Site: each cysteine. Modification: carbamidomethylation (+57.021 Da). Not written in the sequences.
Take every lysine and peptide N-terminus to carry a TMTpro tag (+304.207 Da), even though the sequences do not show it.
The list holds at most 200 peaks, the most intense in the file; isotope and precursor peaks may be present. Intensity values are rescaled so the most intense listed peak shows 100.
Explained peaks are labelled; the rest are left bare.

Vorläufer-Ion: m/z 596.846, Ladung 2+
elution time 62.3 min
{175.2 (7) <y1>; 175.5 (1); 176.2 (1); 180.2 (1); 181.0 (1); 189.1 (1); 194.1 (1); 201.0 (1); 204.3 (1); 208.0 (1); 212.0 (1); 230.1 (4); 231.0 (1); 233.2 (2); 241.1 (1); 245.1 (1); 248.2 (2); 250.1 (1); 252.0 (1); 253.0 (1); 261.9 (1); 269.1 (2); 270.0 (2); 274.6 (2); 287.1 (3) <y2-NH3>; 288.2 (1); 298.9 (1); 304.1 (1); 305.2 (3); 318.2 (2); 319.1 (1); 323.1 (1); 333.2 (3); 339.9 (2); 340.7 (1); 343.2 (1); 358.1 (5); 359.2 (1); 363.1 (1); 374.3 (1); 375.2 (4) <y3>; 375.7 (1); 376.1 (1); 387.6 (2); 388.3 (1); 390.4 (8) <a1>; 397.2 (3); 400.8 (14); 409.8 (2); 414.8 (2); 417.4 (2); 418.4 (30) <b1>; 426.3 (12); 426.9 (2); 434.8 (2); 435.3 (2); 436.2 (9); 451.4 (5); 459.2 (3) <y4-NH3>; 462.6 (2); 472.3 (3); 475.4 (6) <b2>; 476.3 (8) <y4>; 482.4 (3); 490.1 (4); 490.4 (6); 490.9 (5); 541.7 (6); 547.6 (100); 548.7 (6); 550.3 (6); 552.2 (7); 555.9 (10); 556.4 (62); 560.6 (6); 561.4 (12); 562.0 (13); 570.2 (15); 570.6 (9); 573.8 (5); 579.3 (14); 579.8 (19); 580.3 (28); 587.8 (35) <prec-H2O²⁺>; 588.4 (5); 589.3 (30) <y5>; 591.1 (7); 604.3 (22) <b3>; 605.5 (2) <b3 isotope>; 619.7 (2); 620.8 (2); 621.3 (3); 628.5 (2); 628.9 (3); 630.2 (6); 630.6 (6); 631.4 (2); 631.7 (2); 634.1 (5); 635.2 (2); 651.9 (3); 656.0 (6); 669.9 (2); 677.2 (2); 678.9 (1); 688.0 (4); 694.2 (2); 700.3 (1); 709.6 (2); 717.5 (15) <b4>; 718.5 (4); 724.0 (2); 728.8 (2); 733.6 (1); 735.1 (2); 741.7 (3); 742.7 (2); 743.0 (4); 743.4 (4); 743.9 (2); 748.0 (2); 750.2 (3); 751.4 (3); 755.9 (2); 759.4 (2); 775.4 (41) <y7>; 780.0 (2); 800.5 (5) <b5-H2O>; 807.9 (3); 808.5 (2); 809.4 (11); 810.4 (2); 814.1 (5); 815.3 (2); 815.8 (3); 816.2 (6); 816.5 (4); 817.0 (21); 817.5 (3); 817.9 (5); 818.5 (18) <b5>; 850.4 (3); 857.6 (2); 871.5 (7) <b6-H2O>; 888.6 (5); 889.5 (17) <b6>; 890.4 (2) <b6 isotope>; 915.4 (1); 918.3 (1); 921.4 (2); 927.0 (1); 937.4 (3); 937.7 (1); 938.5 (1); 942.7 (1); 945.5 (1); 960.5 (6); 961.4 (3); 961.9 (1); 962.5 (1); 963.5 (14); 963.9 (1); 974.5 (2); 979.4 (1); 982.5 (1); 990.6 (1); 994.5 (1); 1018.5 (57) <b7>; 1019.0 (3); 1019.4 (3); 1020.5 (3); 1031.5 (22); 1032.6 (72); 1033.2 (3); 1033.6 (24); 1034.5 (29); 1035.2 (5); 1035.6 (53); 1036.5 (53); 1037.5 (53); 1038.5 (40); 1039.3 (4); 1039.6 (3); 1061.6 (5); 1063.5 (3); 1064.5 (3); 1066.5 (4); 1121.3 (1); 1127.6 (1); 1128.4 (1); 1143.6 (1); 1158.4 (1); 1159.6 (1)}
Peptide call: LGELTAER
P(correct): 0.99
Close rivals: n/a
Formula: C45[13C]7H90N12[15N]2O17
Backbone bonds with an ion: 7 of 7
Protein: DNA repair protein RecN (KY5_1680c, A0A291Q588)
Measured neutral mass: 1191.677 Da
Order not shown by the fragments: none

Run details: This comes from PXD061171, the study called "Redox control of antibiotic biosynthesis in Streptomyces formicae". The sample derives from Streptomyces formicae. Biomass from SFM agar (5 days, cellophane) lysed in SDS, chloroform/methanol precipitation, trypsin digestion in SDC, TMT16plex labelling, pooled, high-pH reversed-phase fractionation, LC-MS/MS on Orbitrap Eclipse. The sample: material: whole-cell biomass; medium: SFM agar; time: 5 days growth. Protein cleavage by trypsin. Peptides were fragmented with CID and the spectra were recorded on Orbitrap Eclipse. Fragment masses are of low resolution, good to about 0.5 m/z.